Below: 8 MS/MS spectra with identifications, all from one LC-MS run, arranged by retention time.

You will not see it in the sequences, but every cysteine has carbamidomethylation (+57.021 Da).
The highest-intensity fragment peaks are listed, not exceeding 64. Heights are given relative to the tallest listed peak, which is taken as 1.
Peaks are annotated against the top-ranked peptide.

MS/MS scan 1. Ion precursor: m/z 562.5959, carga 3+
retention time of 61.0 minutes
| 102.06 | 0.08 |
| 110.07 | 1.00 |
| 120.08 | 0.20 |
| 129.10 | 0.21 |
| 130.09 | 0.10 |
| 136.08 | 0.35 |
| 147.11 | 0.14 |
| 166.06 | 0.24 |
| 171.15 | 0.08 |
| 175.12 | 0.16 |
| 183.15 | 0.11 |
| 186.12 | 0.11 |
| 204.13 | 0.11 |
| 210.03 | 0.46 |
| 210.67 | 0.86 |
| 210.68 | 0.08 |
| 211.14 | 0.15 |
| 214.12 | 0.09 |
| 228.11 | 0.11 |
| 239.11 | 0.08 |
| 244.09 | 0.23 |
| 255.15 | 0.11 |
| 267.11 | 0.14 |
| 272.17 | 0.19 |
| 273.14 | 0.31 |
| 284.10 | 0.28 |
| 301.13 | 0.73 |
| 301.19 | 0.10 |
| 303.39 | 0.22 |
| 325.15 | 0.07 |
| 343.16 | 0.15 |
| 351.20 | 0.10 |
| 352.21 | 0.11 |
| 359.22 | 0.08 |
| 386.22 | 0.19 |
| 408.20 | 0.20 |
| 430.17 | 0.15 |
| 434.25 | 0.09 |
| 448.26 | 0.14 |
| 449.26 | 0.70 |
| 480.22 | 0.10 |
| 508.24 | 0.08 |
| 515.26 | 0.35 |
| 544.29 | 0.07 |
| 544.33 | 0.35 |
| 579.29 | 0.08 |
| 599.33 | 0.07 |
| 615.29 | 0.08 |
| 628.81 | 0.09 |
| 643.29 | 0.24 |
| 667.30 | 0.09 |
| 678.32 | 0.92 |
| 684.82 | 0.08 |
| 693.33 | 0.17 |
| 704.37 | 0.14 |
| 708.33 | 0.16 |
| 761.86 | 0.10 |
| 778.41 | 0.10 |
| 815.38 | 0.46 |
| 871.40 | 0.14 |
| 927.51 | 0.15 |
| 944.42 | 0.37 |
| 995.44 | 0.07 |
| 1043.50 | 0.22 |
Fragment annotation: 110.07 -> immonium H; 678.32 -> y5; 301.13 -> b2; 815.38 -> y6; 944.42 -> y7; 515.26 -> y4; 136.08 -> immonium Y; 273.14 -> a2; 643.29 -> b5; 244.09 -> internal EN; 1043.50 -> y8; 408.20 -> y6++; 272.17 -> y2; 386.22 -> y3; 693.33 -> y11++; 175.12 -> y1; 430.17 -> b3; 343.16 -> internal ENV; 871.40 -> b7; 267.11 -> internal HE; 186.12 -> internal NV-CO; 255.15 -> y2-NH3; 480.22 -> internal HENV; 761.86 -> y12++; 214.12 -> internal NV; 628.81 -> y10++; 102.06 -> immonium E; 239.11 -> internal HE-CO; 615.29 -> a5; 508.24 -> y12+++; 325.15 -> internal ENV-H2O
Peptide candidates:
1. YHENVVEHYENPR | 99%
Monoisotopic mass: 1684.7594 Da | Mass error: +3.8 ppm | From protein: Iron-sulfur cluster assembly enzyme IscU (IscU, Q9VHK6) | Precursor neutral mass: 1684.766 Da | Peptide ends: one end was not made by the enzyme

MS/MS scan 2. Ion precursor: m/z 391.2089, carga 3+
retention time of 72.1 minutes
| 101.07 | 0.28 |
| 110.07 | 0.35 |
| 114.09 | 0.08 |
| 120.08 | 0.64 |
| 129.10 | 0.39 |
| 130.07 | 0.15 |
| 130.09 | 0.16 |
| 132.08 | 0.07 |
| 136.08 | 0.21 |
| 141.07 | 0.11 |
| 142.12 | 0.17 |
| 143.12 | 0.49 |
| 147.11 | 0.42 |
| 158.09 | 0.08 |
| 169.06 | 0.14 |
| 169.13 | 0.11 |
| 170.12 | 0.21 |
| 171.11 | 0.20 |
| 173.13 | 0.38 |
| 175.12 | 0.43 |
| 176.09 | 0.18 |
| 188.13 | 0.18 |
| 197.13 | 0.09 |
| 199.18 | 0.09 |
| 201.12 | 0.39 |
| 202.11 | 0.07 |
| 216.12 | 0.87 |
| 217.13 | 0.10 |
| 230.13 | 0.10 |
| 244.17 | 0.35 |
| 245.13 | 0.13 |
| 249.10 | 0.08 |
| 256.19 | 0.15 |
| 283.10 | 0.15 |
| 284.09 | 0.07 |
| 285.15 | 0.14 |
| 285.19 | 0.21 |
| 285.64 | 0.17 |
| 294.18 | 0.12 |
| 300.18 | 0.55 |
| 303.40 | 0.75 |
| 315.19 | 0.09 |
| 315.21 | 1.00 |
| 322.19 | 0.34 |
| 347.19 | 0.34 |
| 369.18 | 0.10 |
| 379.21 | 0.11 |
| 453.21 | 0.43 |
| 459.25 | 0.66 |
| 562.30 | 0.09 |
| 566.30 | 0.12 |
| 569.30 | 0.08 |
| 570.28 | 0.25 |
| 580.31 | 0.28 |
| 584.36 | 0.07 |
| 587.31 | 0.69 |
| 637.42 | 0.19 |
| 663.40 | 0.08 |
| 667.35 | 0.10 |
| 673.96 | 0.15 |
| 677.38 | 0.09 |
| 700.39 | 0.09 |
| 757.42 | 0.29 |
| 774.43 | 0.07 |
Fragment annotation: 587.31 -> y4; 459.25 -> y3; 120.08 -> immonium F; 175.12 -> y1; 453.21 -> b5-H2O; 110.07 -> immonium H; 322.19 -> y2; 757.42 -> y6; 101.07 -> a1; 570.28 -> y4-NH3; 285.64 -> y4-NH3++; 283.10 -> b3-H2O; 169.06 -> b2-NH3; 566.30 -> b6-H2O; 379.21 -> y6++; 230.13 -> y3++; 700.39 -> y5; 569.30 -> y4-H2O; 158.09 -> a2; 284.09 -> b3-NH3
Peptide candidates:
1. QGDIGIQHFR with an M+1 precursor | 99%
Monoisotopic mass: 1169.5942 Da | Precursor neutral mass: 1170.605 Da (M+1 peak)

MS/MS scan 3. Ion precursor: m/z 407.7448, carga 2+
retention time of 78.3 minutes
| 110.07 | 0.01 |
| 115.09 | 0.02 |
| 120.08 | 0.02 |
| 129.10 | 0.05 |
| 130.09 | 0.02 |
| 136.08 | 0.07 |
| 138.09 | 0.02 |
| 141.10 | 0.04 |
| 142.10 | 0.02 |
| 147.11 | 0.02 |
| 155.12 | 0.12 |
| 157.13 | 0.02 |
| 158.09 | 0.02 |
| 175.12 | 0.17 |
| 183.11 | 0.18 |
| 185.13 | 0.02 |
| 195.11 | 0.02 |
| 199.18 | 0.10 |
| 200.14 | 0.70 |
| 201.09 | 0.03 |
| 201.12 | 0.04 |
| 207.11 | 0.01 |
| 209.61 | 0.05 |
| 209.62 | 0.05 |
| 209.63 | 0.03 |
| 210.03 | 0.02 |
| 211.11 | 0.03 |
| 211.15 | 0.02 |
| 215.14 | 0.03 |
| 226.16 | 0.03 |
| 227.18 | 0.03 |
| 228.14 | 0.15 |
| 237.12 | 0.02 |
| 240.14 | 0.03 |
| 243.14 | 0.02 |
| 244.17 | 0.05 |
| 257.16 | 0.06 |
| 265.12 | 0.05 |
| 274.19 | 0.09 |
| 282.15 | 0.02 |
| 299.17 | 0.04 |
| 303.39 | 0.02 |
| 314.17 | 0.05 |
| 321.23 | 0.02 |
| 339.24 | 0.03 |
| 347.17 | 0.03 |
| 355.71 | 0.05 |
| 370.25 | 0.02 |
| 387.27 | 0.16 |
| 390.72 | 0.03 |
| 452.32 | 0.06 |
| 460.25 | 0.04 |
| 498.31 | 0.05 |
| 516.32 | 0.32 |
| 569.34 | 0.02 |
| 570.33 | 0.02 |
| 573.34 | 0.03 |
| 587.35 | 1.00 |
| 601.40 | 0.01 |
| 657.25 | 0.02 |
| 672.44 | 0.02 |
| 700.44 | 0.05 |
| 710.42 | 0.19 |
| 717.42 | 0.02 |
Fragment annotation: 587.35 -> y5; 200.14 -> a2; 516.32 -> y4; 175.12 -> y1; 387.27 -> y3; 228.14 -> b2; 274.19 -> y2; 257.16 -> y2-NH3; 700.44 -> y6; 314.17 -> internal LAE; 498.31 -> y4-H2O; 299.17 -> b3; 211.11 -> b2-NH3; 215.14 -> internal EI-CO; 201.09 -> internal AE; 282.15 -> b3-NH3; 243.14 -> internal EI; 370.25 -> y3-NH3; 157.13 -> internal LA-CO; 569.34 -> y5-H2O; 158.09 -> y1-NH3; 570.33 -> y5-NH3; 185.13 -> internal LA
Peptide candidates:
1. NLAEIVR | 99%
Monoisotopic mass: 813.4709 Da | Mass error: +5.1 ppm | Precursor neutral mass: 813.475 Da | Peptide ends: one end was not made by the enzyme

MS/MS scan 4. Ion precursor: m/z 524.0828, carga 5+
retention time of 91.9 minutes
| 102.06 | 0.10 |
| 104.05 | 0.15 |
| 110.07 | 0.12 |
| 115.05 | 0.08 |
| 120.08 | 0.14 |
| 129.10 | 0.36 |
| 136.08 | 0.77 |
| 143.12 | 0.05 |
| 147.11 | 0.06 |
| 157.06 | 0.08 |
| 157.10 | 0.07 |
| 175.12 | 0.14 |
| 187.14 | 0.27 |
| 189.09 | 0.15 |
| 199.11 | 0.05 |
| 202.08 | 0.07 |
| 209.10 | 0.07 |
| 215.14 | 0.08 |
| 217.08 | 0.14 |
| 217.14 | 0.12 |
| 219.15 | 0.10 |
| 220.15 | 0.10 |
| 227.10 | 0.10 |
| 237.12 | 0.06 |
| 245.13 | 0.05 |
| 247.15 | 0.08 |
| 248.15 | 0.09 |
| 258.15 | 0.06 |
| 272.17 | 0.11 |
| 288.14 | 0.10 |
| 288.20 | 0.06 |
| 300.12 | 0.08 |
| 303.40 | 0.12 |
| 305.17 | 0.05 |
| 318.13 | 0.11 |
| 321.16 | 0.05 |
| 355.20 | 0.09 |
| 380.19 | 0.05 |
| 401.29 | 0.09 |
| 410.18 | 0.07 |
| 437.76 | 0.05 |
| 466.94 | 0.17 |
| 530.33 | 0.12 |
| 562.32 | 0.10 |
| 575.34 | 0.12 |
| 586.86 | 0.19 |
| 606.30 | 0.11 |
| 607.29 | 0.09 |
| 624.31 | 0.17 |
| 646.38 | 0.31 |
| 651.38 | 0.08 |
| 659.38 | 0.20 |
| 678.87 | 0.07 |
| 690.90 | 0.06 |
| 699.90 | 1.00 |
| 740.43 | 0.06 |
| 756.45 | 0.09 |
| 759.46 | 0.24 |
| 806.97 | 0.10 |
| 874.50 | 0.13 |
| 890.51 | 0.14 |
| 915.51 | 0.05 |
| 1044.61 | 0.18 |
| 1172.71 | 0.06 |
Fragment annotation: 699.90 -> y12++; 136.08 -> immonium Y; 187.14 -> internal LT-CO; 659.38 -> y5; 586.86 -> y10++; 1044.61 -> y9; 624.31 -> b6; 466.94 -> y12+++; 189.09 -> internal SE-CO; 175.12 -> y1; 217.08 -> internal SE; 874.50 -> y7; 530.33 -> y4; 110.07 -> immonium H; 606.30 -> b6-H2O; 318.13 -> internal SET; 806.97 -> y14++; 227.10 -> internal PE; 102.06 -> immonium E; 355.20 -> internal PEK; 401.29 -> y3; 607.29 -> b6-NH3; 756.45 -> y13++; 215.14 -> internal LT; 651.38 -> y11++; 300.12 -> internal SET-H2O; 410.18 -> b4; 209.10 -> internal AH; 202.08 -> b2; 690.90 -> y12-H2O++; 1172.71 -> y10; 288.20 -> y2; 258.15 -> internal EK; 199.11 -> internal PE-CO; 437.76 -> y7++
Peptide candidates:
1. SNAHLTYSETLPEKGLSKEEILR with an M+1 precursor | 99%
Monoisotopic mass: 2614.3602 Da | From protein: Sphingosine-1-phosphate lyase (Sply, Q9V7Y2) | Precursor neutral mass: 2615.378 Da (M+1 peak)

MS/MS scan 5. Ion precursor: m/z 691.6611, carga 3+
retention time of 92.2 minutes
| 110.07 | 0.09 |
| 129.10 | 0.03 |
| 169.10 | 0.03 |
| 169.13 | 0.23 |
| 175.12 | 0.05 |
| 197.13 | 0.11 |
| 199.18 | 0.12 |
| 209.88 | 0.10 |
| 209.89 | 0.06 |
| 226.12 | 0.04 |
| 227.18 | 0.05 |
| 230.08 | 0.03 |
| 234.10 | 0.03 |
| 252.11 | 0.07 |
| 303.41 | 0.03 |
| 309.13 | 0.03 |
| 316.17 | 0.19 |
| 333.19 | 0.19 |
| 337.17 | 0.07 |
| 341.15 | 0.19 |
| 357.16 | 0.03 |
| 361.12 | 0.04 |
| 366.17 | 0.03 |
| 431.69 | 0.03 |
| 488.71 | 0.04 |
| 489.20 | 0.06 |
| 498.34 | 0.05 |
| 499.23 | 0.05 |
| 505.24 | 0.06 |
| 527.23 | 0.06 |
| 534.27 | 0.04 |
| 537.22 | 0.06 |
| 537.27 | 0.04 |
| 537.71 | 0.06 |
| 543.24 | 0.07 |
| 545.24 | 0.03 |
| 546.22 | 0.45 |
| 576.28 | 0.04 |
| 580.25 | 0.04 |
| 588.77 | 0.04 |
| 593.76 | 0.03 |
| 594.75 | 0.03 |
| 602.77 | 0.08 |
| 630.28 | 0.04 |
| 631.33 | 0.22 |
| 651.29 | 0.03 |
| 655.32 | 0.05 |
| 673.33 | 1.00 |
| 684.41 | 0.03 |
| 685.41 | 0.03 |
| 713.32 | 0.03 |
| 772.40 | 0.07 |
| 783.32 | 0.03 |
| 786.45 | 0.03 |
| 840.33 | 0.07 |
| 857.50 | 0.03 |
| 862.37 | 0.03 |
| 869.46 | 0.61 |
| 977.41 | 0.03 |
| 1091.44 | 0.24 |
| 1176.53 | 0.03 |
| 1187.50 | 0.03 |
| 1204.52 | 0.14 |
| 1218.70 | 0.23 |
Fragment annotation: 673.33 -> y6; 869.46 -> y8; 546.22 -> b11++; 1091.44 -> b11; 169.13 -> internal PV-CO; 341.15 -> internal PAGD; 316.17 -> y2-NH3; 333.19 -> y2; 1204.52 -> b12; 197.13 -> internal PV; 110.07 -> immonium H; 602.77 -> b12++; 543.24 -> b6; 772.40 -> y7; 337.17 -> y6++; 252.11 -> b3; 527.23 -> internal PAGDW; 537.71 -> b11-NH3++; 505.24 -> y4; 537.22 -> b11-H2O++; 655.32 -> y6-H2O; 537.27 -> internal PVPAGD; 488.71 -> b10++; 226.12 -> internal PAG; 361.12 -> internal MND; 630.28 -> b7; 576.28 -> y5; 651.29 -> b13++; 862.37 -> b9; 357.16 -> b8-H2O++; 366.17 -> b8++; 431.69 -> b9++; 1176.53 -> a12; 129.10 -> y1-H2O; 713.32 -> b8-H2O; 169.10 -> internal PA; 593.76 -> b12-H2O++; 230.08 -> internal ND; 309.13 -> b4; 1187.50 -> b12-NH3; 234.10 -> b3-H2O
Peptide candidates:
1. GGHGPHSTMNDLPVPAGDWK | 99%
Monoisotopic mass: 2071.9534 Da | Mass error: +3.9 ppm | From protein: RH19679p (COX7B, Q9VVG5) | Precursor neutral mass: 2071.961 Da | Peptide ends: one end was not made by the enzyme

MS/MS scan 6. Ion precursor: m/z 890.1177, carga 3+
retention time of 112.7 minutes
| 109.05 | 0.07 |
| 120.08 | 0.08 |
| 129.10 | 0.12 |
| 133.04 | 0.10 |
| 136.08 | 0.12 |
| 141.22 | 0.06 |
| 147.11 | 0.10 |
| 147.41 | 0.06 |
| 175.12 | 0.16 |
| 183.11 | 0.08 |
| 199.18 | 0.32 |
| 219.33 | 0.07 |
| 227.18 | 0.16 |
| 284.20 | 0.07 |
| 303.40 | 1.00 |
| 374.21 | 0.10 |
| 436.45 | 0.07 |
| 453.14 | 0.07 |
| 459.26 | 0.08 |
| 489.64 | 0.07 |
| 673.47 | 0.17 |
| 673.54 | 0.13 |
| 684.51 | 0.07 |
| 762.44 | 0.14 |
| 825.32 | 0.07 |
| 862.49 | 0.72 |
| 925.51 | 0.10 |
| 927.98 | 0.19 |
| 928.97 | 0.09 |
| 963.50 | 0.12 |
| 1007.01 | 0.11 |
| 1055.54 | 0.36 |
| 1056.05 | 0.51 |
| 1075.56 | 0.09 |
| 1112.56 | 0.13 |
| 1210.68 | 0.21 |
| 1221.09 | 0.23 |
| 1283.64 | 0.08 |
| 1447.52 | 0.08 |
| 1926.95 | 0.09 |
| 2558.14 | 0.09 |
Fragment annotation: 1056.05 -> y20++ isotope; 1055.54 -> y20++; 199.18 -> a2; 1221.09 -> y23++; 927.98 -> y17++; 175.12 -> y1; 227.18 -> b2; 1112.56 -> y21++; 136.08 -> immonium Y; 963.50 -> y18++; 1007.01 -> y19++; 133.04 -> immonium C(cam); 284.20 -> b3
Peptide candidates:
1. ILGCNPSAMTLQGTNTYLLGSGSRR with an M+1 precursor | 90%
Monoisotopic mass: 2666.3269 Da | From protein: Beta-lactamase-like protein 2 homolog (CG12375, Q9VLS9) | Precursor neutral mass: 2667.331 Da (M+1 peak)

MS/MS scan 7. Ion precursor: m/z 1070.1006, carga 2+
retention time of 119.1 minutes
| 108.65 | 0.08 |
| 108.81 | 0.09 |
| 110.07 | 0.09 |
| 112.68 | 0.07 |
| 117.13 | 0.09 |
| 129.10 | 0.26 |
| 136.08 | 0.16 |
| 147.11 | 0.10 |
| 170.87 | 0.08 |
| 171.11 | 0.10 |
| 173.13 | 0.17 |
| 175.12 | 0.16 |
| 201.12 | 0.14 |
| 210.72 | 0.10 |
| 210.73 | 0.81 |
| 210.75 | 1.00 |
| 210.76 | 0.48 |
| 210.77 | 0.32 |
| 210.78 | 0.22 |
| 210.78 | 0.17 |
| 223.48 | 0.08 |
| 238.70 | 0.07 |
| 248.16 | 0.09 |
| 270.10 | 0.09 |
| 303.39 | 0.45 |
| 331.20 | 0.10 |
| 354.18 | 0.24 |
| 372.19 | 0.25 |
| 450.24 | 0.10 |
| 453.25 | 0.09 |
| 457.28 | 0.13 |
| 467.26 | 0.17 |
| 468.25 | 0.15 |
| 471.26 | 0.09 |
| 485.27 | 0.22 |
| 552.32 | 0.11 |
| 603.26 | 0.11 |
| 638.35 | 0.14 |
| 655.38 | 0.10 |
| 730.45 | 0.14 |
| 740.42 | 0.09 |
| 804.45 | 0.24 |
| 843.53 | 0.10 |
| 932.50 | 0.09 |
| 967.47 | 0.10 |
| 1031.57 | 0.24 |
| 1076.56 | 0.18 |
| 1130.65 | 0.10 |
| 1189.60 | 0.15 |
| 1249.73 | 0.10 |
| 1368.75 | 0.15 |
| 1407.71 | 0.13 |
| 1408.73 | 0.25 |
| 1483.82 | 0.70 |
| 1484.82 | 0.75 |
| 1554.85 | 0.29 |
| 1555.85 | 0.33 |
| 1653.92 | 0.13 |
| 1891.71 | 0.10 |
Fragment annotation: 1484.82 -> y14 isotope; 1483.82 -> y14; 1555.85 -> y15 isotope; 1554.85 -> y15; 129.10 -> y1-H2O; 372.19 -> b4; 804.45 -> y8; 354.18 -> b4-H2O; 1031.57 -> y10; 485.27 -> b5; 467.26 -> b5-H2O; 173.13 -> a2; 1368.75 -> y13-H2O; 468.25 -> b5-NH3; 201.12 -> b2; 638.35 -> b7-NH3; 1653.92 -> y16; 457.28 -> a5; 552.32 -> internal PQQVV; 655.38 -> b7; 1130.65 -> y11; 147.11 -> y1; 453.25 -> internal PQQV; 932.50 -> y9
Peptide candidates:
1. SIGNIVAPQQVVQGASLESLK with an M+1 precursor | 99%
Monoisotopic mass: 2137.1743 Da | From protein: valine--tRNA ligase (ValRS-m, Q9VSR7) | Precursor neutral mass: 2138.187 Da (M+1 peak)

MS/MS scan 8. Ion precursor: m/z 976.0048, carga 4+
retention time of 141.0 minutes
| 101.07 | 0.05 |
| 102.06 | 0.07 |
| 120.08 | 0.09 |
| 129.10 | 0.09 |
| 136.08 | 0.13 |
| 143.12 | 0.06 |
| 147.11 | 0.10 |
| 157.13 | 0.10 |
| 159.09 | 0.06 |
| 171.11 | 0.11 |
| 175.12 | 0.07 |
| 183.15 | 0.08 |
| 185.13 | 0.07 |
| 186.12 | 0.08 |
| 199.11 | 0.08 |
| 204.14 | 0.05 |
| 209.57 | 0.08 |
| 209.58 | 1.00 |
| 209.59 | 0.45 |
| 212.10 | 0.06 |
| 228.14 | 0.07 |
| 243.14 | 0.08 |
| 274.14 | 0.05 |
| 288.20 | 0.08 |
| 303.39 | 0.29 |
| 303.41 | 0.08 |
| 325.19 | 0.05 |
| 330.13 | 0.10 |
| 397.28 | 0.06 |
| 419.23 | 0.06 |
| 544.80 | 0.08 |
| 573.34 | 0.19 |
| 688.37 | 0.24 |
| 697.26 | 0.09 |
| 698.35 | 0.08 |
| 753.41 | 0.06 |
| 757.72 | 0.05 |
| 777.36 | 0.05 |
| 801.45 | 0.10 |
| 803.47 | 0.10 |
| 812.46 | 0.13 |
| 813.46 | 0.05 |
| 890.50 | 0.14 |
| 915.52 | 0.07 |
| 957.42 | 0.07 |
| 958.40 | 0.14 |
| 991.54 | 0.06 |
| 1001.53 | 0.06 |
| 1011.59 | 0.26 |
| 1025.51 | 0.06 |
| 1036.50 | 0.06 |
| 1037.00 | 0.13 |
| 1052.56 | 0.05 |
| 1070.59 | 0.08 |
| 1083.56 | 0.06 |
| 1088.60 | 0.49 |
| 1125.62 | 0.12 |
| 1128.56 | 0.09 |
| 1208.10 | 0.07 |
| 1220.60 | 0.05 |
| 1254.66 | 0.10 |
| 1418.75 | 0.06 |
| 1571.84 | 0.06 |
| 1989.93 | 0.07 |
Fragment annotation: 1088.60 -> y11; 890.50 -> y9; 136.08 -> immonium Y; 147.11 -> y1; 330.13 -> internal VDD; 803.47 -> y8; 157.13 -> a2; 120.08 -> immonium F; 129.10 -> y1-H2O; 1128.56 -> b20++; 186.12 -> y2-H2O; 1070.59 -> y11-H2O; 544.80 -> y11++; 102.06 -> immonium E; 185.13 -> b2; 991.54 -> y10; 419.23 -> y4; 325.19 -> internal LPN; 204.14 -> y2; 101.07 -> immonium Q
Peptide candidates:
1. ALPNSQVDFSNILHGEQYLEIVDDLPTSGTLLTNGK with an M+2 precursor | 85%
Monoisotopic mass: 3897.9636 Da | From protein: Peroxisomal multifunctional enzyme type 2 (Mfe2, Q9VXJ0) | Precursor neutral mass: 3899.990 Da (M+2 peak)

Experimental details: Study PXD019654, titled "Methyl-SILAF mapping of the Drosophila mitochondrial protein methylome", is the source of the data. Sample from Drosophila melanogaster. The study maps mitochondrial protein methylation in Drosophila larvae using stable isotope labelling of amino acids in flies (methyl-SILAF) on holidic food. These runs appear to test whether folate species contribute methyl groups to proteins: larvae were fed heavy-labelled serine and total lysates were compared with a background run. The digestion used trypsin. Fragmentation by HCD.